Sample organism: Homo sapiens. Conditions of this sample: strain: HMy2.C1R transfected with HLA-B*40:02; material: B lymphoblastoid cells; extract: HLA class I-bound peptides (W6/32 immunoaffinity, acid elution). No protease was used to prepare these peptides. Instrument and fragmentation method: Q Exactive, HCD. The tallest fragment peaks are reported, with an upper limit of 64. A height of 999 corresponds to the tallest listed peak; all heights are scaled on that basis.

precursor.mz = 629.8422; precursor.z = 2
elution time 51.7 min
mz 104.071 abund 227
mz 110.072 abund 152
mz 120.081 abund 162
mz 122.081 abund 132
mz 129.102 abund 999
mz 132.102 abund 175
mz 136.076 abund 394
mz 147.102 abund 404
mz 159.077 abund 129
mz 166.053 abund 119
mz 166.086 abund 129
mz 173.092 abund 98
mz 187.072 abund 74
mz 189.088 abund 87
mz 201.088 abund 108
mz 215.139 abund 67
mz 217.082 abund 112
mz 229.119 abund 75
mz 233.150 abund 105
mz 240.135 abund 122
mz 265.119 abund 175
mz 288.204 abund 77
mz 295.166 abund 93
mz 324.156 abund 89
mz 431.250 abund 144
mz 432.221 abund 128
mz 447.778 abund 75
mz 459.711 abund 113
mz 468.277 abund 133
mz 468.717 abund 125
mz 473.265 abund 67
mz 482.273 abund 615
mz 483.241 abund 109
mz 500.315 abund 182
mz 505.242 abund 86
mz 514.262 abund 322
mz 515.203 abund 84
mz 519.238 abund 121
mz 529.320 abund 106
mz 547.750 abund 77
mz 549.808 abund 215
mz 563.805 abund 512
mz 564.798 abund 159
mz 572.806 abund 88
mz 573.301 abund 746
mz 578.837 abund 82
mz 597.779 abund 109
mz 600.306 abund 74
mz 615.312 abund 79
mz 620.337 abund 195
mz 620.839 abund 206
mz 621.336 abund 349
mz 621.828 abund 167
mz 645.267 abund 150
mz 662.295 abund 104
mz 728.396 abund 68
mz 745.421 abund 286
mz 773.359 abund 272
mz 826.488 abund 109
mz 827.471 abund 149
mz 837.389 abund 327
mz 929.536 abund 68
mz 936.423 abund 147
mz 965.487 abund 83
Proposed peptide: REIDTLNERL (probable, 90%)
Modifications: none | Theoretical neutral mass: 1257.6677 Da | Precursor error: +1.7 ppm | Explained intensity: 11% | Taxon: Homo sapiens | Precursor neutral mass: 1257.670 Da | Stretches of unproven order: R1-D4, N7-E8
Ion assignments:
| m/z | ion |
|---|---|
| 132.102 | y(1)+ |
| 288.204 | y(2)+ |
| 514.262 | b(4)+ |
| 615.312 | b(5)+ |
| 620.839 | p-H2O++ |
| 728.396 | b(6)+ |
| 745.421 | y(6)+ |